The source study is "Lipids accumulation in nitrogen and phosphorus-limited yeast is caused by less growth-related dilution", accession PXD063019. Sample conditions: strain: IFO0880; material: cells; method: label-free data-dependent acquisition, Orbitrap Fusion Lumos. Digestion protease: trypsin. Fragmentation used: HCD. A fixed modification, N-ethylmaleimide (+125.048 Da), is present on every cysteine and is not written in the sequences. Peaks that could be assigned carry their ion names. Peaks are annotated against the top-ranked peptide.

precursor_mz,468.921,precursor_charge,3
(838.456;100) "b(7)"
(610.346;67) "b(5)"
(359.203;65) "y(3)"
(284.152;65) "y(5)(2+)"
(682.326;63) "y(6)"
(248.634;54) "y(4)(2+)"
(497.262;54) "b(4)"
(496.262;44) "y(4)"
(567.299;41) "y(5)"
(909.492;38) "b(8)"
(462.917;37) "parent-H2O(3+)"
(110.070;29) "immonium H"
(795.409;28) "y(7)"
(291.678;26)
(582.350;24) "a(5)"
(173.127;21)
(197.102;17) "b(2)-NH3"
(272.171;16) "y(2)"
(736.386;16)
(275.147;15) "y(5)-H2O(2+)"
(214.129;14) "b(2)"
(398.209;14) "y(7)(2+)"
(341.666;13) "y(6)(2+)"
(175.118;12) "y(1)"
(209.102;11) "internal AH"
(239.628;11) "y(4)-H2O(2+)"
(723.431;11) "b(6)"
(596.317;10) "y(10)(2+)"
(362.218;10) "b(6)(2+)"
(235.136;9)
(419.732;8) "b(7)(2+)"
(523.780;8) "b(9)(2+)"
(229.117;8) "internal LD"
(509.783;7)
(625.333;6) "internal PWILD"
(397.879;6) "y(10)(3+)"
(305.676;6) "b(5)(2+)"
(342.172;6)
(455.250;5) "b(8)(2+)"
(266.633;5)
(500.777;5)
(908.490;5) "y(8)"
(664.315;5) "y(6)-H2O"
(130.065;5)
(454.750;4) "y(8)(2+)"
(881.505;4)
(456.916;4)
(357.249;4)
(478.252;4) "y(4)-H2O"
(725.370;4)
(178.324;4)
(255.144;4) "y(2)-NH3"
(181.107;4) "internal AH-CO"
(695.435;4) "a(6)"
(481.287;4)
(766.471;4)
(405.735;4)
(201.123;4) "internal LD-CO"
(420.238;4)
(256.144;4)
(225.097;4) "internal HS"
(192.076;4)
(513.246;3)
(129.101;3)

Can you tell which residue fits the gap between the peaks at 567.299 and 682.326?
Subtraction gives 115.027, which matches the residue mass of aspartate (D) (115.027).

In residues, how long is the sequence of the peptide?
12 residues long.

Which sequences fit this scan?
GRPWILDAHSPR
Match probability: 0.99